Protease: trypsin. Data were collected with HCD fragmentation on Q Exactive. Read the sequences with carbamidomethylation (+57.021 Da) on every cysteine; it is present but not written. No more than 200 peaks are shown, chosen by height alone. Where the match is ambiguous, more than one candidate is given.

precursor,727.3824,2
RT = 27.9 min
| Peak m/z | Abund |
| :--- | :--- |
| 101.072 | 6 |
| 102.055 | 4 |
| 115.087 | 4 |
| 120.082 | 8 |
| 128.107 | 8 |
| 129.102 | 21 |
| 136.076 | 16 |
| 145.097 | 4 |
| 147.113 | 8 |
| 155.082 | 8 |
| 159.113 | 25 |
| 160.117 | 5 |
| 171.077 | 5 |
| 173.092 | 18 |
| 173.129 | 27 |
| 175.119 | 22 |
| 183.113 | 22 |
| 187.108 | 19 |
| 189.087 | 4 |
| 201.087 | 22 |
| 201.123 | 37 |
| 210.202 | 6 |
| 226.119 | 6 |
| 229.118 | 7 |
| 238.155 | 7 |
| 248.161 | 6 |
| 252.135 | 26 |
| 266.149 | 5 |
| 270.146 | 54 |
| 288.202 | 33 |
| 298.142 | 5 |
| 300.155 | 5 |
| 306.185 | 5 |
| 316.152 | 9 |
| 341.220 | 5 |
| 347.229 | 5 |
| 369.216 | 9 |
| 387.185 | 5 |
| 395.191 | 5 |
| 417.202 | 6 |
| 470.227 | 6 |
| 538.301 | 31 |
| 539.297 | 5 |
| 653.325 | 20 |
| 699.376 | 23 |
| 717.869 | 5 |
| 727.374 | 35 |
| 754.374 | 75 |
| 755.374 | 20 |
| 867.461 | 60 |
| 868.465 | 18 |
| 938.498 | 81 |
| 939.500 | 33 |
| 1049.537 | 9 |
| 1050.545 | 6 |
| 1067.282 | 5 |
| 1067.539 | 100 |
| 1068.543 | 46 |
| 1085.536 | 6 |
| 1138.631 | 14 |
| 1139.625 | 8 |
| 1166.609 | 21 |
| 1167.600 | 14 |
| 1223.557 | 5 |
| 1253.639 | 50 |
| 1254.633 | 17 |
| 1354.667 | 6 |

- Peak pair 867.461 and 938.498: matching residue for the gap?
  Between the peaks lies a gap of 71.037, matching alanine (A), for which the residue mass is 71.037.

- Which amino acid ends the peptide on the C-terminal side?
  R, that is, arginine.

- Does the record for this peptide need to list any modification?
  None.

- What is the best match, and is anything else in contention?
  {"VTSVEAITDTVYR": "near certain, 99%"}

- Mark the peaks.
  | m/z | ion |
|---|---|
| 102.06 | Imm-E |
| 136.08 | Imm-Y |
| 159.11 | int(SV-CO) |
| 160.12 | int(SV-CO) 13C |
| 171.08 | int(TS-H2O) |
| 173.09 | int(EA-CO) |
| 173.13 | a2 |
| 175.12 | y1 |
| 183.11 | b2-H2O |
| 187.11 | int(SV) |
| 189.09 | int(TS) |
| 201.09 | int(EA) |
| 201.12 | b2 |
| 229.12 | int(VE) |
| 270.15 | b3-H2O |
| 298.14 | int(SVE-H2O) |
| 300.16 | int(VEA) |
| 316.15 | int(SVE) |
| 369.22 | b4-H2O |
| 417.20 | int(TSVE) |
| 538.30 | y4 |
| 653.33 | y5 |
| 754.37 | y6 |
| 755.37 | y6 13C |
| 867.46 | y7 |
| 868.47 | y7 13C |
| 938.50 | y8 |
| 939.50 | y8 13C |
| 1049.54 | y9-H2O |
| 1050.55 | y9-H2O 13C |
| 1067.54 | y9 |
| 1068.54 | y9 13C |
| 1166.61 | y10 |
| 1253.64 | y11 |
| 1254.63 | y11 13C |

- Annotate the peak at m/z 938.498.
  That's y8 at m/z 938.498, in other words the last 8 residues (AITDTVYR), charge 1+.

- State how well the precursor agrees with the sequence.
  We calculate m/z 727.3803, so the error is +2.9 ppm.

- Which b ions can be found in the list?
  b2.

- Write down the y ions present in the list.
  y1, y4, y5, y6, y7, y8, y9, y10 and y11.